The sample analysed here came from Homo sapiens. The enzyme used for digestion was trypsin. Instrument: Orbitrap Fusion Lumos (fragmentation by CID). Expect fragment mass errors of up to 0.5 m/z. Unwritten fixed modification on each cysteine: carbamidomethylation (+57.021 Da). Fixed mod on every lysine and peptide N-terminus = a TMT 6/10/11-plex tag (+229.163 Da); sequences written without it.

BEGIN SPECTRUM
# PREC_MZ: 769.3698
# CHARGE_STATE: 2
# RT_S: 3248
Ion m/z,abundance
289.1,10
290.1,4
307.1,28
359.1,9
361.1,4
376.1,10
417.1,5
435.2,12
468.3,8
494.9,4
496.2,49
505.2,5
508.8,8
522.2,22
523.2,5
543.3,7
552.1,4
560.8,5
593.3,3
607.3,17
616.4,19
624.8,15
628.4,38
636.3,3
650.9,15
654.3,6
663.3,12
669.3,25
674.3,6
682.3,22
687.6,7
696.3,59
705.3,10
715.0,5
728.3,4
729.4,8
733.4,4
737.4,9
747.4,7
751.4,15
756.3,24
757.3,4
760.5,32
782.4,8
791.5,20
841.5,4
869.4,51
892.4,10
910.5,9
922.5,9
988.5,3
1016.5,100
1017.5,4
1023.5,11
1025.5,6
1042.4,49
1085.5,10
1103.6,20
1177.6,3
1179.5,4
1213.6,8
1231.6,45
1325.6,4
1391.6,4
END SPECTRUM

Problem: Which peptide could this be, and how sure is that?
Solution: EHPYLFSQCQ, very strong

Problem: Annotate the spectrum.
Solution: 289.1 y2-H2O | 307.1 y2 | 359.1 b1 | 417.1 y3-H2O | 435.2 y3 | 468.3 a2 | 496.2 b2 | 505.2 y4-NH3 | 522.2 y4 | 523.2 y4 iso1 | 593.3 b3 | 616.4 b8^2 | 669.3 y5 | 696.3 b9^2 | 728.3 a4 | 756.3 b4 | 757.3 b4 iso1 | 760.5 p-H2O^2 | 782.4 y6 | 841.5 a5 | 869.4 b5 | 988.5 a6 | 1016.5 b6 | 1017.5 b6 iso1 | 1025.5 y8-NH3 | 1042.4 y8 | 1085.5 b7-H2O | 1103.6 b7 | 1179.5 y9 | 1213.6 b8-H2O | 1231.6 b8 | 1391.6 b9